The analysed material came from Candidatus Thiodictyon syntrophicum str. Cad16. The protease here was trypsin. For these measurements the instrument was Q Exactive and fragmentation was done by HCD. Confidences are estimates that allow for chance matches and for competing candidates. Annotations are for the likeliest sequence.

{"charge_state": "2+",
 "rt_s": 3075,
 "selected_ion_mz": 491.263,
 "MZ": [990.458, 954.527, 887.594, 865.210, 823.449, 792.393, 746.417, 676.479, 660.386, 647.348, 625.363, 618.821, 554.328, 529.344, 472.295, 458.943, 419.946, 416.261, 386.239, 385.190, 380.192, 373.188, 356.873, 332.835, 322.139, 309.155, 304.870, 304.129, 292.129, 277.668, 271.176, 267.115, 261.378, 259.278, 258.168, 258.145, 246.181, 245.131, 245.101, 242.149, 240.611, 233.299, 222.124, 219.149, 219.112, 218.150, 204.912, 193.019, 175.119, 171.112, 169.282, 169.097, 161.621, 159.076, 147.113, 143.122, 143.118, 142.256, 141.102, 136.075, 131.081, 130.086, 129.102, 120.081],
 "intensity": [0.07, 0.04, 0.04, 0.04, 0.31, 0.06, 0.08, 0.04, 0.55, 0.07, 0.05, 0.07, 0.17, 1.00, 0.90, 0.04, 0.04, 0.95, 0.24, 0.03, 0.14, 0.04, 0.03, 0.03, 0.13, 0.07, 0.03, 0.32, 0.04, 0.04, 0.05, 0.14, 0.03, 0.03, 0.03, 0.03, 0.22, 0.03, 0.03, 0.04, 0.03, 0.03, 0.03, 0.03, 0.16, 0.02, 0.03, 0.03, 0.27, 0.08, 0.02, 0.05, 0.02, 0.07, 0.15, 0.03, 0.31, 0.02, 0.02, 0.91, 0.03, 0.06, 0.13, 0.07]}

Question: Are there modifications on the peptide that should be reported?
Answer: No.

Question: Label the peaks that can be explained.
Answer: y1 at 175.119; y4 at 416.261; y5 at 529.344; y6 at 660.386; y7 at 823.449; b2 at 159.076; b3 at 322.139; y2-NH3 at 271.176; b3-H2O at 304.129; a2 at 131.081; internal LG-CO at 143.118; internal LG at 171.112; internal LGA at 242.149; internal ML at 245.131; internal MLGA at 373.188; immonium Y at 136.075

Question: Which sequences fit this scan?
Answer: GTYMLGALR 0.99

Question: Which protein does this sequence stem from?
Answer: Acetyl-CoA acetyltransferase (THSYN_06770, A0A2K8U520), residues 123 to 131.

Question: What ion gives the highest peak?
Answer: That's y5 at m/z 529.344, in other words the last 5 residues (LGALR), charge 1+.